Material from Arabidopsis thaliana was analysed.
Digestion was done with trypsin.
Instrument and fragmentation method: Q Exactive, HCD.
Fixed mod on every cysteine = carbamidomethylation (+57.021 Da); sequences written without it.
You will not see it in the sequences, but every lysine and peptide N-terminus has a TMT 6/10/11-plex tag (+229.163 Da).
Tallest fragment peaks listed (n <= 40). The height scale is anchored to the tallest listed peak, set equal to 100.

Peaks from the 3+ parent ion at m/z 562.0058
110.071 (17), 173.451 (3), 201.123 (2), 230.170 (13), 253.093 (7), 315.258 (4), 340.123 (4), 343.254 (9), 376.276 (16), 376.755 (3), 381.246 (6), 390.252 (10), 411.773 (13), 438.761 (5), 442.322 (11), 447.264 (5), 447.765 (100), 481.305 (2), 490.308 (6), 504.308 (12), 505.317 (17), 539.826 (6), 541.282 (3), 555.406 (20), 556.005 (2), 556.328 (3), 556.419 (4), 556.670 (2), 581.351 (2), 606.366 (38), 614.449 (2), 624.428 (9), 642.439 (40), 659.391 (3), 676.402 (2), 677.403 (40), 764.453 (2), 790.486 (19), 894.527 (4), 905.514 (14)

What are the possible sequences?
LVLSHDLATEK (very high)

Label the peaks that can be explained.
ion	m/z
b6++	447.765
b4	642.439
y4	677.403
y3	606.366
b3	555.406
y5	790.486
y2	505.317
imm(H)	110.071
y1	376.276
y6	905.514
whole tag	230.170
b7++	504.308
b2	442.322
b5++	390.252
b1	343.254
b4-H2O	624.428
internal HD	253.093
b5-H2O++	381.246
b8++	539.826
b6-H2O++	438.761
internal SHD	340.123
a1	315.258
b6	894.527
y4-H2O	659.391
parent-NH3+++	556.328
b9-H2O++	581.351
parent-H2O+++	556.005
internal LS	201.123

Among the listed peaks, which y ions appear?
y1, y2, y3, y4, y5 and y6.

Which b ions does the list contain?
b1, b2, b3, b4, b5, b6, b7 and b8.

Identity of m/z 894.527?
You are looking at b6 at m/z 894.527, which corresponds to the first 6 residues (LVLSHD), charge 1+.